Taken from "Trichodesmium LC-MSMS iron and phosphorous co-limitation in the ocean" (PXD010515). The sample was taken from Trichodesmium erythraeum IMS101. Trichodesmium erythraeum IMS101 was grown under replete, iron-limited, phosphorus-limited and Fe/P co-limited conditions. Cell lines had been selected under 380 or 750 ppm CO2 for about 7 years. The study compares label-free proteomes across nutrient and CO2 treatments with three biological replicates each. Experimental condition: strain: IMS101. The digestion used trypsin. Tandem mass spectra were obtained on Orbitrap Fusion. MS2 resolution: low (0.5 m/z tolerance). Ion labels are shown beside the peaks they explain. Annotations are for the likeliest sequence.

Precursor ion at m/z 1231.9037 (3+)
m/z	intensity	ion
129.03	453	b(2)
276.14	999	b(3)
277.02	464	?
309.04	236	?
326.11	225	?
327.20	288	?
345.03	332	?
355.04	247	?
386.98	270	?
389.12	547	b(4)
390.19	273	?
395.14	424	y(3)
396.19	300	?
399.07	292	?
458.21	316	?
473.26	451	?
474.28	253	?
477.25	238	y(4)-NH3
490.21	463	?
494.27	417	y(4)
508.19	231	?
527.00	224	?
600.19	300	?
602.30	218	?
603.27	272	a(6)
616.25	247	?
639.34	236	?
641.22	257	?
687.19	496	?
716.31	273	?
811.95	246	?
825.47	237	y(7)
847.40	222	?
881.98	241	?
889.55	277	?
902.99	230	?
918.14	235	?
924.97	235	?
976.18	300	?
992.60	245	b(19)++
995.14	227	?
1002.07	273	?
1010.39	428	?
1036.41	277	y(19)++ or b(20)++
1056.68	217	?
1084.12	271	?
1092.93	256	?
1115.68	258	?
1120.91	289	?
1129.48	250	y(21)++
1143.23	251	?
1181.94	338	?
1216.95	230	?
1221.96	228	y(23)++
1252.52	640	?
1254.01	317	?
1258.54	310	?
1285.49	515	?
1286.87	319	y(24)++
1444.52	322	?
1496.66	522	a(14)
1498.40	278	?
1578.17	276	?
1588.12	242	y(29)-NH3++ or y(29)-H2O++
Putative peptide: GAFLIESQYIEDASVDSGTSKPNNTDEDSEVTFK, good, 90%
Modifications: none
Elemental formula: C158H241N39O63
Mass error: +1.1 ppm
Share of listed intensity explained: 28%
Cleavages seen: 10 of 33
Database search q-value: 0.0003
Species: Trichodesmium erythraeum
Residues whose order the peaks leave open: G1-A2, I5-I10, D12-A13, S14-T19, S20-E27, D28-E30, T32-K34